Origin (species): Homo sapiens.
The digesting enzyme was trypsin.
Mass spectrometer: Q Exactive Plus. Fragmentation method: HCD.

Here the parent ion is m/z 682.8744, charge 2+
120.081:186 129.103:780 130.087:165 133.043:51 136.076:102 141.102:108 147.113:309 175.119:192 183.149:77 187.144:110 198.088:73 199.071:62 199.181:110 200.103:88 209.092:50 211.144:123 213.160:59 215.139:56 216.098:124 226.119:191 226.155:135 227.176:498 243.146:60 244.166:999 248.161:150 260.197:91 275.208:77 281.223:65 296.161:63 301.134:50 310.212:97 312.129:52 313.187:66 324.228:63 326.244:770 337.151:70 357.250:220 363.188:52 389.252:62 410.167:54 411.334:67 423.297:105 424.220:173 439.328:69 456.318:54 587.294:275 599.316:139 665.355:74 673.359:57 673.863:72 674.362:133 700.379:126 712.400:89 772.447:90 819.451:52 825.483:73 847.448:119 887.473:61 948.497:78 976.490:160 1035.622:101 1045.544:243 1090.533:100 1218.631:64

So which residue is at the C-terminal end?
It is lysine (K).

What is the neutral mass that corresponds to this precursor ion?
1363.734 Da; that is (m/z − 1.00728) times 2.

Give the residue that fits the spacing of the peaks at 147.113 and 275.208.
For a gap of 128.095, the match is lysine (K), with residue mass 128.095.

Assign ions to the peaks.
147.113 y(1); 275.208 y(2); 389.252 y(3); 587.294 b(5); 700.379 b(6); 847.448 b(7); 976.490 b(8); 1090.533 b(9); 1218.631 b(10); 129.103 y(1)-18; 130.087 y(1)-17; 819.451 a(7); 948.497 a(8); 673.863 parent-18^2; 674.362 parent-17^2; 120.081 F immonium

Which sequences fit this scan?
RAPFDLFENKK (0.99)

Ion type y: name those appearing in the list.
y1, y2 and y3.

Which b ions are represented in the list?
b5, b6, b7, b8, b9 and b10.

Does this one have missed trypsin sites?
Count: 2. Location: after R1 and K10.